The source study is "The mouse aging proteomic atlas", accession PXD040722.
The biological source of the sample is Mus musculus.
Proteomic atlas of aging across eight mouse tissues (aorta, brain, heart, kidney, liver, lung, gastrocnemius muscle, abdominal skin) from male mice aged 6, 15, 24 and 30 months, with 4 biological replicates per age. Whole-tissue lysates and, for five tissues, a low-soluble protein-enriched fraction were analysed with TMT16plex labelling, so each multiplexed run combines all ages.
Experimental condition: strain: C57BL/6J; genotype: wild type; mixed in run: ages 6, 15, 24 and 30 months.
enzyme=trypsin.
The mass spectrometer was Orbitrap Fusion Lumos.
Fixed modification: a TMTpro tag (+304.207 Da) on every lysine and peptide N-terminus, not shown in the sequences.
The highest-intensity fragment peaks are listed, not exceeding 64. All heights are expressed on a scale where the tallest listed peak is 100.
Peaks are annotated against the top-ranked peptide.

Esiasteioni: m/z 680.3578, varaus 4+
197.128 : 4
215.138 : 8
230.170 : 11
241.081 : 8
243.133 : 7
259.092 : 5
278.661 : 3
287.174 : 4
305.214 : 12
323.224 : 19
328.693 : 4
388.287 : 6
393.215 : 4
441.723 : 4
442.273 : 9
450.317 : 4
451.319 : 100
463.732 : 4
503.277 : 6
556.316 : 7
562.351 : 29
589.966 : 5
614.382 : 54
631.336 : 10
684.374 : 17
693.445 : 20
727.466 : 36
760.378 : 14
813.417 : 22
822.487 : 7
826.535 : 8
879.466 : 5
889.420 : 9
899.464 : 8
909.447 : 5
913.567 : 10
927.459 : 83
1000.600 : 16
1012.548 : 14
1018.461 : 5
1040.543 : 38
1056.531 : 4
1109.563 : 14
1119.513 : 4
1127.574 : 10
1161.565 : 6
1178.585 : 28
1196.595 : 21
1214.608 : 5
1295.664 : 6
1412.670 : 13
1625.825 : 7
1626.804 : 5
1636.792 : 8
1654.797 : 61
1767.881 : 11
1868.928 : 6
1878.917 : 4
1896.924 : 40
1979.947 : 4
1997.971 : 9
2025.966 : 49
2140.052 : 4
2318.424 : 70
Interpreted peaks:
- y1, 451.319
- y3, 693.445
- y4, 822.487
- b2, 503.277
- b3, 631.336
- b4, 760.378
- b5, 889.420
- b6, 1018.461
- b7, 1119.513
- b9, 1412.670
- b11, 1654.797
- b12, 1767.881
- b12³⁺, 589.966
- b13, 1896.924
- b14, 2025.966
- y2-H2O, 562.351
- b11-H2O, 1636.792
- b13-H2O, 1878.917
- a11, 1626.804
- a13, 1868.928
- a14, 1997.971
- intact tag, 305.214
Peptide call: Q[Ammonia-loss]SQEEETHRLEIEELEK
Match confidence: 60%
Alternative assignments: QSQ[Ammonia-loss]EEETHRLEIEELEK, 15%; anything else, 25%
The fragments leave the site open.
Precursor neutral mass: 2717.402 Da